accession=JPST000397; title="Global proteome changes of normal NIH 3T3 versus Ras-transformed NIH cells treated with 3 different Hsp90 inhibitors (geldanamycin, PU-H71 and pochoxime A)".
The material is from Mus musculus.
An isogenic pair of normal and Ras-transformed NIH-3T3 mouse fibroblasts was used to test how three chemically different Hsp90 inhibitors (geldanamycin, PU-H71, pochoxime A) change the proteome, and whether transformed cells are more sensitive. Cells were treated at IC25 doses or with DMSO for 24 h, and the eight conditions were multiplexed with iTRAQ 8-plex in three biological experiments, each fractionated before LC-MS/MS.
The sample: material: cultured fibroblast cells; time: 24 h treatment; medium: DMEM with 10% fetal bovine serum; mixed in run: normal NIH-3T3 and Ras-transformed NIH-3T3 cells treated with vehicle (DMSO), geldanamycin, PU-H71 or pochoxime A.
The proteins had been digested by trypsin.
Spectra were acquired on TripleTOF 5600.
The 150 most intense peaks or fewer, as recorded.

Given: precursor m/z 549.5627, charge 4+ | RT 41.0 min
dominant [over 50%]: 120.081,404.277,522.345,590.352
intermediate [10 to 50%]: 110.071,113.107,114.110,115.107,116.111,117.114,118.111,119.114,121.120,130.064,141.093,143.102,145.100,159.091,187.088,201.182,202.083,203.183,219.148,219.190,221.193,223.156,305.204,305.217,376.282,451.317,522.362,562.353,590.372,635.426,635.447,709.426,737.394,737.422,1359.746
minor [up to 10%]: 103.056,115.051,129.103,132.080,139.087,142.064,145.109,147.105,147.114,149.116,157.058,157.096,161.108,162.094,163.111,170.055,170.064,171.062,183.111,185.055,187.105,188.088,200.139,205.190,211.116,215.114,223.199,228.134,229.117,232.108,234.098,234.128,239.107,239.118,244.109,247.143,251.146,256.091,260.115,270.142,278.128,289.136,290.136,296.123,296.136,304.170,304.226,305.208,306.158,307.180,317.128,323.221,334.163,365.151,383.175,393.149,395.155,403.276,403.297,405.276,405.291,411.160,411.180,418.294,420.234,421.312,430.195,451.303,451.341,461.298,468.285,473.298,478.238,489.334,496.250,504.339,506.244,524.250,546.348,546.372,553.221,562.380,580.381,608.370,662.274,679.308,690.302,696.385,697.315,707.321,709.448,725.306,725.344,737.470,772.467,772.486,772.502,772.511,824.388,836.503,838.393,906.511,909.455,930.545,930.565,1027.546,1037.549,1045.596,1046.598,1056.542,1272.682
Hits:
1) [iTRAQ8plex]-VWFVSNIDGTHIAK[iTRAQ8plex] [0.99]
PTMs: an iTRAQ 8-plex tag on the N-terminus and an iTRAQ 8-plex tag on K14 | Error: -6.5 ppm | Bond coverage: 10 of 13 | Measured neutral mass: 2194.222 Da | Residues the ladder does not order: S5-I7, G9-T10
Interpreted peaks:
y(1) +K[iTRAQ8plex]	451.317
y(2) +A	522.362
y(3) +I	635.447
y(4) +H	772.502
y(6) +GT	930.565
y(7) +D	1045.596
y(10) +SNI	1359.746
b(1) +[iTRAQ8plex]-V	404.277
b(2) +W	590.352
b(3) +F	737.422
b(4) +V	836.503
a(1)	376.282
a(3)	709.426
int(GTH)	296.136
int(DGTH)	411.160
int(SNID)	430.195
Imm-H	110.071
Imm-W	159.091
tag reporter	113.107
tag reporter	114.110
tag reporter	115.107
tag reporter	116.111
tag reporter	117.114
tag reporter	118.111
tag reporter	119.114
tag reporter	121.120
b(1)+i	405.276
y(7)+i	1046.598